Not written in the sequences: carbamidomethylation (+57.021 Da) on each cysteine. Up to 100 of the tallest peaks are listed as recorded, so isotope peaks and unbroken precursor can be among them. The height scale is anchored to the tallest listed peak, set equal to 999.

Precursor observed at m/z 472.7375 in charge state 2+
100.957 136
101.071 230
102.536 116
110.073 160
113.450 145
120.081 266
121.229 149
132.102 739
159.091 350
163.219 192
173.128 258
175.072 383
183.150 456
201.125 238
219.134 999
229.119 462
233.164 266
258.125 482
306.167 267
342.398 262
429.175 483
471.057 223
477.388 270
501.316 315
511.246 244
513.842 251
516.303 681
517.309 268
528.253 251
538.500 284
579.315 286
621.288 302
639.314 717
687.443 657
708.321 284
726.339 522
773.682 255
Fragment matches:
- y1+ +L, 132.102
- y2+ +S, 219.134
- y3+ +S, 306.167
- y5+ +PL, 516.303
- b5+, 429.175
- b7+ +PL, 639.314
- b8+ +S, 726.339
- y2-H2O+, 201.125
- b8-H2O+, 708.321
- a2+, 101.071
- internal-SS, 175.072
- y5+ isotope, 517.309
Candidate: AGQGDPLSSL
Est. probability: 70%
Observed mass: 943.460 Da

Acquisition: Species sampled: Ferrimicrobium acidiphilum DSM 19497. Experimental condition: strain: DSM 19497; material: cells. The protease here was trypsin. Recorded with HCD fragmentation (instrument: Orbitrap Fusion).